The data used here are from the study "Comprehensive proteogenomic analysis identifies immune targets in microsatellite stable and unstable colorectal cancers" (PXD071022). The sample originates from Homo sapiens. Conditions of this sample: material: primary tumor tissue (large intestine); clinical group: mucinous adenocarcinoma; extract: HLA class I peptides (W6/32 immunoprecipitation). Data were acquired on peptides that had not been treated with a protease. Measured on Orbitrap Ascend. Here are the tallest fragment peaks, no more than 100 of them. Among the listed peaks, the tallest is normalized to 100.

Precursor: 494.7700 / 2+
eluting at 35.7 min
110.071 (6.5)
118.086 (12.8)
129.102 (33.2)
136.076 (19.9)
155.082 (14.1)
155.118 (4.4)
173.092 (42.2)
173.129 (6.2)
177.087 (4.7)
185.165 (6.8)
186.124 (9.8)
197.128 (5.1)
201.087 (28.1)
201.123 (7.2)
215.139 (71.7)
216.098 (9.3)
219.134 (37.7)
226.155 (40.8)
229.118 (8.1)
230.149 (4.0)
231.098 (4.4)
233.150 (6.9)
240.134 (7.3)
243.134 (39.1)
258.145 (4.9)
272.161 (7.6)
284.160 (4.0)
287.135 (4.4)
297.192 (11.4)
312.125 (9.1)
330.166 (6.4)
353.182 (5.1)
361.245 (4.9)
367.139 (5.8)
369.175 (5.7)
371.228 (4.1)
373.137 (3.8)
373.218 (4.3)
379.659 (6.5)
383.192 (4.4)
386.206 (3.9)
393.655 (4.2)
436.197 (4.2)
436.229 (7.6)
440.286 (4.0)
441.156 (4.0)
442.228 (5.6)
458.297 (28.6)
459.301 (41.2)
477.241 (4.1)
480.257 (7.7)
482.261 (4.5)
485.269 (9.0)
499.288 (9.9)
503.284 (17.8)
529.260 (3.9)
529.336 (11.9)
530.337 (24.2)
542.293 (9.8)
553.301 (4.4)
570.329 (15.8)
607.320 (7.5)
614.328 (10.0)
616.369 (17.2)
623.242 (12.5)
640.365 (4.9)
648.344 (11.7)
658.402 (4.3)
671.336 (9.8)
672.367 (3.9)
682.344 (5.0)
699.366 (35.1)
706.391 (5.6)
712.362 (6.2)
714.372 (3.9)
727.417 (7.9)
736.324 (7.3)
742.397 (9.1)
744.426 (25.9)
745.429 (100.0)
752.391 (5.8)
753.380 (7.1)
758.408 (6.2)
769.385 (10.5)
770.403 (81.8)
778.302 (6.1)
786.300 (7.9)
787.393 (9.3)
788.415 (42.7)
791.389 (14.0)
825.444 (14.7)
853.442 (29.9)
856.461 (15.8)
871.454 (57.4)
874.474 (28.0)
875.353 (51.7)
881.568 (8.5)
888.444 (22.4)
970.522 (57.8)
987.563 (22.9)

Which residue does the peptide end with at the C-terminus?
Residue: valine (V).

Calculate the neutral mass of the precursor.
It comes to 987.525 Da, via (m/z − 1.00728) × 2.

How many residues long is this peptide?
9 residues long.

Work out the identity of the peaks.
118.086: y1, 219.134: y2, 258.145: b2, 371.228: b3, 499.288: b4, 570.329: b5, 699.366: b6, 770.403: b7, 871.454: b8, 436.229: b8^2, 201.123: y2-H2O, 272.161: y3-H2O, 714.372: y7-NH3, 240.134: b2-H2O, 482.261: b4-NH3, 553.301: b5-NH3, 682.344: b6-NH3, 752.391: b7-H2O, 753.380: b7-NH3, 853.442: b8-H2O, 230.149: a2, 442.228: internal ELQA

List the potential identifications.
KELQAEATV (0.99)
Likely co-fragmented peptide: LESQAPKTI, 2+, precursor 493.78. Ions: 233.150: y2, 243.134: b2, 330.166: b3, 361.245: y3, 458.297: y4, 529.260: b5, 529.336: y5, 744.426: y7